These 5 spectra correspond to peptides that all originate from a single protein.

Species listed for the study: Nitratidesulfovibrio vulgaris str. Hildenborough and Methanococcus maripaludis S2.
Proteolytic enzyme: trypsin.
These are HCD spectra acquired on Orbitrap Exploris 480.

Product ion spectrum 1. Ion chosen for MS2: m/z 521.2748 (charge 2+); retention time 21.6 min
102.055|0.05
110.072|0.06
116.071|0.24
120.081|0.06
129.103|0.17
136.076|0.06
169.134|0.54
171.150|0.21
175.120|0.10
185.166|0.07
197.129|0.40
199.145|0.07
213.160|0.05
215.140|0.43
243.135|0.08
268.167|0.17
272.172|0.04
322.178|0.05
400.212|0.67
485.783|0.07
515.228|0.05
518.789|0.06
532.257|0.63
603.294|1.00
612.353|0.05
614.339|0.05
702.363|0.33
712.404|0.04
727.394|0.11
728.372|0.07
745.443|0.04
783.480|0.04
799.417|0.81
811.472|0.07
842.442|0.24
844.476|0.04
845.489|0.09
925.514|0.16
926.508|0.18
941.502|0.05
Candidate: ELPVAPMER
Reliability: 99%
Ions assigned: 175.12 -> y(1) | 532.26 -> y(4) | 603.29 -> y(5) | 702.36 -> y(6) | 799.42 -> y(7) | 400.21 -> y(7)^2 | 243.14 -> b(2) | 515.23 -> y(4)-NH3 | 322.18 -> b(3)-H2O | 102.06 -> a(1) | 215.14 -> a(2) | 169.13 -> internal PV-CO | 197.13 -> internal PV | 268.17 -> internal PVA

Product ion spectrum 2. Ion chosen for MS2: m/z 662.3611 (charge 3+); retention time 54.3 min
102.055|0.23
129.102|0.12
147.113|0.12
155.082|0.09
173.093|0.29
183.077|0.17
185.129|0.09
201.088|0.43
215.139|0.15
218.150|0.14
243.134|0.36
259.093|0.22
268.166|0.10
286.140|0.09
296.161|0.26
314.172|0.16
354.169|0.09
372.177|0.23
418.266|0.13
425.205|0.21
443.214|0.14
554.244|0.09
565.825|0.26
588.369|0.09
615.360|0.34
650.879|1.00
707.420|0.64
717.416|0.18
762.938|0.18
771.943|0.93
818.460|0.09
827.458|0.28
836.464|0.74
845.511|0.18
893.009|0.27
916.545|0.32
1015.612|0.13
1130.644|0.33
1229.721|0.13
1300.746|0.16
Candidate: EALEEIAVDVAKEAVSLAK
Reliability: 90%
Ions assigned: 147.11 -> y(1) | 218.15 -> y(2) | 418.27 -> y(4) | 588.37 -> y(6) | 717.42 -> y(7) | 845.51 -> y(8) | 916.55 -> y(9) | 1015.61 -> y(10) | 1130.64 -> y(11) | 565.83 -> y(11)^2 | 1229.72 -> y(12) | 615.36 -> y(12)^2 | 1300.75 -> y(13) | 650.88 -> y(13)^2 | 707.42 -> y(14)^2 | 771.94 -> y(15)^2 | 836.46 -> y(16)^2 | 893.01 -> y(17)^2 | 201.09 -> b(2) | 314.17 -> b(3) | 443.21 -> b(4) | 129.10 -> y(1)-H2O | 762.94 -> y(15)-H2O^2 | 827.46 -> y(16)-H2O^2 | 183.08 -> b(2)-H2O | 296.16 -> b(3)-H2O | 425.21 -> b(4)-H2O | 554.24 -> b(5)-H2O | 102.06 -> a(1) | 173.09 -> a(2) | 185.13 -> internal AL | 215.14 -> internal LE-CO | 243.13 -> internal LE | 259.09 -> internal EE | 286.14 -> internal AVD | 354.17 -> internal LEE-H2O | 372.18 -> internal LEE

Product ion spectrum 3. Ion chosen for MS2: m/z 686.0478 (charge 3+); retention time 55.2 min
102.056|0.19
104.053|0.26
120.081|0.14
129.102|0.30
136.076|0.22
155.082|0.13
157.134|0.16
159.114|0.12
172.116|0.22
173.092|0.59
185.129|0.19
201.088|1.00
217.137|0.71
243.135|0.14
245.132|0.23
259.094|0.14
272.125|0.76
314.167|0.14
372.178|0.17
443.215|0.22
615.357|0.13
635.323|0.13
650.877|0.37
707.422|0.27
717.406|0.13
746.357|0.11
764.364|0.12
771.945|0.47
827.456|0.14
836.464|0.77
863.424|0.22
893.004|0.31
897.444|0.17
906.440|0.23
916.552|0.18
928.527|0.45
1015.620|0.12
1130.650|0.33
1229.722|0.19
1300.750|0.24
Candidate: AEALEEIAVDVAKEAVSLAK
Reliability: 99%
Ions assigned: 717.41 -> y(7) | 916.55 -> y(9) | 1015.62 -> y(10) | 1130.65 -> y(11) | 1229.72 -> y(12) | 615.36 -> y(12)^2 | 1300.75 -> y(13) | 650.88 -> y(13)^2 | 707.42 -> y(14)^2 | 771.95 -> y(15)^2 | 836.46 -> y(16)^2 | 893.00 -> y(17)^2 | 928.53 -> y(18)^2 | 201.09 -> b(2) | 272.13 -> b(3) | 129.10 -> y(1)-H2O | 827.46 -> y(16)-H2O^2 | 173.09 -> a(2) | 157.13 -> internal AL-CO | 185.13 -> internal AL | 243.14 -> internal LE | 259.09 -> internal EE | 372.18 -> internal LEE | 443.22 -> internal EALE | 102.06 -> imm(E)

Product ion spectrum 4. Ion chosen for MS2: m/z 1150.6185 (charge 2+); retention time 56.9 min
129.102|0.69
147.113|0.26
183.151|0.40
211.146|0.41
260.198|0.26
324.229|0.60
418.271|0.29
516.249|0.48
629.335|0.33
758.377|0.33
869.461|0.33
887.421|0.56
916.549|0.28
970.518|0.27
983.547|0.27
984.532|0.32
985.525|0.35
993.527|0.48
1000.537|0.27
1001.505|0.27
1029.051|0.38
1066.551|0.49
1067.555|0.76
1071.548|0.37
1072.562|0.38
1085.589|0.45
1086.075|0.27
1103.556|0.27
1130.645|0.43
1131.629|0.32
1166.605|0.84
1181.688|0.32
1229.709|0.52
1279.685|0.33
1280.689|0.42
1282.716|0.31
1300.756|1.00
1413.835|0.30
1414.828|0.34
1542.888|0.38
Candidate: MLAEALEEIAVDVAKEAVSLAK
Reliability: 90%
Ions assigned: 147.11 -> y(1) | 418.27 -> y(4) | 916.55 -> y(9) | 1130.65 -> y(11) | 1229.71 -> y(12) | 1300.76 -> y(13) | 1413.84 -> y(14) | 1542.89 -> y(15) | 516.25 -> b(5) | 629.34 -> b(6) | 758.38 -> b(7) | 887.42 -> b(8) | 1071.55 -> b(10) | 985.53 -> b(19)^2 | 129.10 -> y(1)-H2O | 984.53 -> y(19)-NH3^2 | 1414.83 -> y(14) 13C

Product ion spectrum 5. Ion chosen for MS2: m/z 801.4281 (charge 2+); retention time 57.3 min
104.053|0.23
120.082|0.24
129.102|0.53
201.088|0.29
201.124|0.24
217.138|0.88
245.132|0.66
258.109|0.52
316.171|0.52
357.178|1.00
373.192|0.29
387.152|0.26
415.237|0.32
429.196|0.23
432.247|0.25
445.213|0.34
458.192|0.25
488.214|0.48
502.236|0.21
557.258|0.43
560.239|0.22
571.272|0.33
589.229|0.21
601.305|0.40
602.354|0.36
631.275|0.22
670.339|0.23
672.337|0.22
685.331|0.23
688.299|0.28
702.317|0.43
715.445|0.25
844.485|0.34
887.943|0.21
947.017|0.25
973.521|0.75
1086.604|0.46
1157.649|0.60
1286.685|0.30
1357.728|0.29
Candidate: MLAEALEEIAVDVAK
Reliability: 99%
Ions assigned: 432.25 -> y(4) | 602.35 -> y(6) | 715.45 -> y(7) | 844.49 -> y(8) | 973.52 -> y(9) | 1086.60 -> y(10) | 1157.65 -> y(11) | 1286.69 -> y(12) | 1357.73 -> y(13) | 245.13 -> b(2) | 316.17 -> b(3) | 445.21 -> b(4) | 129.10 -> y(1)-H2O | 201.12 -> y(2)-NH3 | 217.14 -> a(2) | 201.09 -> internal AE | 104.05 -> imm(M)

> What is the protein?
Archaeal histone B (HMmB, Q6LXK3, Methanococcus maripaludis).

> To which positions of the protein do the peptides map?
ELPVAPMER (3-11), MLAEALEEIAVDVAK (28-42), MLAEALEEIAVDVAKEAVSLAK (28-49), AEALEEIAVDVAKEAVSLAK (30-49), EALEEIAVDVAKEAVSLAK (31-49).

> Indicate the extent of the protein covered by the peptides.
Sequence coverage: 31/66 residues, 47%.